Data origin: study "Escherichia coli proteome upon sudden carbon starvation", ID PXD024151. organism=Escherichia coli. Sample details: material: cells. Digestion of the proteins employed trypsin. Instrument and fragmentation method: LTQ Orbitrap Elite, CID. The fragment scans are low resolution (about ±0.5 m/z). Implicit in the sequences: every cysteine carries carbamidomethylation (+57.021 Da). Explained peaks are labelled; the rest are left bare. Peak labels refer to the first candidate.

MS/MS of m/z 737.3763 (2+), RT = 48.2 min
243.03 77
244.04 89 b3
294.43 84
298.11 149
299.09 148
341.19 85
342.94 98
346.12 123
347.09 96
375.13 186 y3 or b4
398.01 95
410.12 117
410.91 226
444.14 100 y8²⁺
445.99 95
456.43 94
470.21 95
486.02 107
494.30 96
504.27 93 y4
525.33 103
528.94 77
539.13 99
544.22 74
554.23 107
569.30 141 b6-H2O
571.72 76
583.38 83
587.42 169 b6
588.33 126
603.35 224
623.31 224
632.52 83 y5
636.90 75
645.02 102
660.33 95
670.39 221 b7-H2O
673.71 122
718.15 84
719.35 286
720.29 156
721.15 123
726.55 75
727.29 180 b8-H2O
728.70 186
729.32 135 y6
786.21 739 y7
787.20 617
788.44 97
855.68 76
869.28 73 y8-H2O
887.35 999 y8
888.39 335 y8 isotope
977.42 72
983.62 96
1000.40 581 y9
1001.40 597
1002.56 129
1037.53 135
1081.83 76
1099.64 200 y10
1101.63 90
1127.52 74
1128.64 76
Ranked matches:
1. GEGMVLTGPKEAER - 0.99
Mods: none
Elemental formula: C61H104N18O22S
Calculated mass: 1472.7293 Da
Backbone bonds with an ion: 8 of 13
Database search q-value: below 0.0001
From protein: DNA-directed RNA polymerase subunit beta' (rpoC, P0A8T8)
Position in protein: 522-535
Organism: Escherichia coli